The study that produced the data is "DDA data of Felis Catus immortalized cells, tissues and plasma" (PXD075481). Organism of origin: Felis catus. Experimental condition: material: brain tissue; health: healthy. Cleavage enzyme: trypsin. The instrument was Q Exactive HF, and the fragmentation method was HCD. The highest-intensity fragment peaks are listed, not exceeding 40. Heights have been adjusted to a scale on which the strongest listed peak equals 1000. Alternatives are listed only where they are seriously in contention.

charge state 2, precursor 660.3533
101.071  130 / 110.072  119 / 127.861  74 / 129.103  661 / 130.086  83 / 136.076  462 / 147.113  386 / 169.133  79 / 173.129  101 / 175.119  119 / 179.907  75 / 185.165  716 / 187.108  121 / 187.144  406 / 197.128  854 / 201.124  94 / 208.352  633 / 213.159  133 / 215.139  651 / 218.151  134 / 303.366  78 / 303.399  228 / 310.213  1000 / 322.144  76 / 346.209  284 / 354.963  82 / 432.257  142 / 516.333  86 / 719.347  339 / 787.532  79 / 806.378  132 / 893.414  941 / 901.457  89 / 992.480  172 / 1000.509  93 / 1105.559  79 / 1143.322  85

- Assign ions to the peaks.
  147.113 y1 +K, 218.151 y2 +A, 346.209 y4 +GA, 719.347 y9, 806.378 y10 +S, 893.414 y11 +S, 992.480 y12 +V, 1105.559 y13 +L, 215.139 b2 +IT, 129.103 y1-H2O, 130.086 y1-NH3, 201.124 y2-NH3, 197.128 b2-H2O, 310.213 b3-H2O, 187.144 a2, 185.165 LV-CO internal, 187.108 VS internal, 213.159 LV internal

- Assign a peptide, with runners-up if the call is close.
  ITLVSSGGGAMGAAK
ID confidence: 99%

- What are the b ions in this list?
  b2.